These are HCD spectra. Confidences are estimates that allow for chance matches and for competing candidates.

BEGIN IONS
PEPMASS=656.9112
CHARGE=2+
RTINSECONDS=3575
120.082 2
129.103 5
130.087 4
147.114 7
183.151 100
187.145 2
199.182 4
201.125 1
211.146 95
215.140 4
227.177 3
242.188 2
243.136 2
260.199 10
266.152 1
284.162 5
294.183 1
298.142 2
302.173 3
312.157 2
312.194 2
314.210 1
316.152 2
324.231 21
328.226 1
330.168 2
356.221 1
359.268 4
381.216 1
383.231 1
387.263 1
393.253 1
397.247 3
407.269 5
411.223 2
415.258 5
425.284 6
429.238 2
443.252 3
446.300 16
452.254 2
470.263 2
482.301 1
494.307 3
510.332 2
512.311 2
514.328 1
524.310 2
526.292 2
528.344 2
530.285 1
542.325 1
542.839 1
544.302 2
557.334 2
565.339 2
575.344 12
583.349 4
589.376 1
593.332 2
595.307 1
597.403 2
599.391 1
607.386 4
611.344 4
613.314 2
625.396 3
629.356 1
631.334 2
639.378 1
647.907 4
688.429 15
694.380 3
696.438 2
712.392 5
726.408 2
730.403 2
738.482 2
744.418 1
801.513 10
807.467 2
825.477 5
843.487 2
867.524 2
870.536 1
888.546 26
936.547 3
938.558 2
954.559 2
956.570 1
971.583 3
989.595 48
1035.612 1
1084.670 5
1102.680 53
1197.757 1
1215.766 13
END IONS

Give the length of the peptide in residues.
Its length is 12 residues.

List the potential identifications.
  PLLTSLIESVLK | very high, 99%

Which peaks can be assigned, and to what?
129.103 (y_1-H2O), 130.087 (y_1-NH3), 147.114 (y_1), 183.151 (a_2), 187.145 (int(LT-CO)), 199.182 (int(LL-CO)), 201.125 (int(SL)), 211.146 (b_2), 215.140 (int(LT)), 227.177 (int(LL)), 242.188 (y_2-H2O), 243.136 (int(IE)), 260.199 (y_2), 284.162 (int(LTS-H2O)), 298.142 (int(ESV-H2O)), 302.173 (int(LTS)), 312.157 (int(IES-H2O)), 314.210 (int(SLI)), 316.152 (int(ESV)), 324.231 (b_3), 328.226 (int(LLT)), 330.168 (int(IES)), 356.221 (int(LIE)), 359.268 (y_3), 407.269 (b_4-H2O), 415.258 (int(LLTS)), 429.238 (int(IESV)), 443.252 (int(SLIE)), 446.300 (y_4), 512.311 (b_5), 542.839 (y_10-H2O²⁺), 557.334 (y_5-H2O), 575.344 (y_5), 597.403 (a_6), 607.386 (b_6-H2O), 625.396 (b_6), 647.907 (parent-H2O²⁺), 688.429 (y_6), 738.482 (b_7), 801.513 (y_7), 867.524 (b_8), 870.536 (y_8-H2O), 888.546 (y_8), 936.547 (b_9-H2O), 954.559 (b_9), 971.583 (y_9-H2O), 989.595 (y_9), 1035.612 (b_10-H2O), 1084.670 (y_10-H2O), 1102.680 (y_10), 1197.757 (y_11-H2O), 1215.766 (y_11)

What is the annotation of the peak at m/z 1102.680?
At m/z 1102.680 the ion is y_10, which denotes the last 10 residues (LTSLIESVLK), charge 1+.

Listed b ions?
b2, b3, b5, b6, b7, b8 and b9.